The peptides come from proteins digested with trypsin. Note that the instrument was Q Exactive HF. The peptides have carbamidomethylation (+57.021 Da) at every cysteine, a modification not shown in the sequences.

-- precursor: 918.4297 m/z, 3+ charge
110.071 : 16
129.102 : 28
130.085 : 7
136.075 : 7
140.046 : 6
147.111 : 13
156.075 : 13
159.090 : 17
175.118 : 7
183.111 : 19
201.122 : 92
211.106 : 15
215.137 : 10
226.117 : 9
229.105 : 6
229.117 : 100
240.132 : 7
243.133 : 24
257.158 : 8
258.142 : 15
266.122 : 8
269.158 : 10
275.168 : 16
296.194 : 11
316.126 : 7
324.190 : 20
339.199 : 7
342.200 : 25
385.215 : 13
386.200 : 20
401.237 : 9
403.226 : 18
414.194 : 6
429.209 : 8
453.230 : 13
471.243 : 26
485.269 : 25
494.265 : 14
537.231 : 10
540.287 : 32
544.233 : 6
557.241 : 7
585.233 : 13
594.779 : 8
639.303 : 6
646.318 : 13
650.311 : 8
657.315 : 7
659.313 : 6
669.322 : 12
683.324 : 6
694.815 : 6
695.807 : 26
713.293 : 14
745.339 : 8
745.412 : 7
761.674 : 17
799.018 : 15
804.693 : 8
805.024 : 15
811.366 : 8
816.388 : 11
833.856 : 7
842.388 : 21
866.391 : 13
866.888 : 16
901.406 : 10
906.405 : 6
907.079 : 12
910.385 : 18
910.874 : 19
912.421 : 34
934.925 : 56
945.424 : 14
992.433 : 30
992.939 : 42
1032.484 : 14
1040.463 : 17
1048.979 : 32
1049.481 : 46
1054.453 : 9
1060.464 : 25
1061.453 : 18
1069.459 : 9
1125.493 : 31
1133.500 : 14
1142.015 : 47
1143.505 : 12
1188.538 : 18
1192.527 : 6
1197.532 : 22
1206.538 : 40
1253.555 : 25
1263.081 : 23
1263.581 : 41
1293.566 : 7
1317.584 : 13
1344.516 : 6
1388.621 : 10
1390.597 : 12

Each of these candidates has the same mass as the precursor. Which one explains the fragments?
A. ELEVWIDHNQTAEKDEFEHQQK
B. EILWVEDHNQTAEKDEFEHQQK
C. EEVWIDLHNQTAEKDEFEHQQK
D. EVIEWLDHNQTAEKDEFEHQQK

Answer: D (EVIEWLDHNQTAEKDEFEHQQK). b and y ions matched to peaks: 23 for A, 19 for B, 20 for C and 26 for D.

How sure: very high
Fragment annotation: 110.071 = Imm-H | 129.102 = y1-H2O | 130.085 = y1-NH3 | 147.111 = y1 | 159.090 = Imm-W | 201.122 = a2 | 211.106 = b2-H2O | 215.137 = int(IE-CO) | 229.117 = b2 | 243.133 = int(IE) | 257.158 = y2-H2O | 258.142 = y2-NH3 | 266.122 = int(HQ) | 275.168 = y2 | 316.126 = int(EW) | 324.190 = b3-H2O | 342.200 = b3 | 385.215 = y3-H2O | 386.200 = y3-NH3 | 403.226 = y3 | 429.209 = int(IEW) | 453.230 = b4-H2O | 471.243 = b4 | 540.287 = y4 | 544.233 = int(EWLD) | 594.779 = y9++ | 639.303 = b5-H2O | 650.311 = y10-H2O++ | 657.315 = b5 | 659.313 = y10++ | 669.322 = y5 | 683.324 = b11++ | 694.815 = y11++ | 745.339 = y12++ | 804.693 = y19+++ | 805.024 = y19+++ 13C | 816.388 = y6 | 842.388 = y20+++ | 866.391 = y14++ | 866.888 = y14++ 13C | 912.421 = p-H2O+++ | 934.925 = y15++ | 945.424 = y7 | 992.433 = y16++ | 992.939 = y16++ 13C | 1040.463 = y17-NH3++ | 1048.979 = y17++ | 1049.481 = y17++ 13C | 1060.464 = y8 | 1133.500 = y18-NH3++ | 1142.015 = y18++ | 1188.538 = y9 | 1197.532 = y19-H2O++ | 1206.538 = y19++ | 1263.081 = y20++ | 1263.581 = y20++ 13C | 1317.584 = y10 | 1388.621 = y11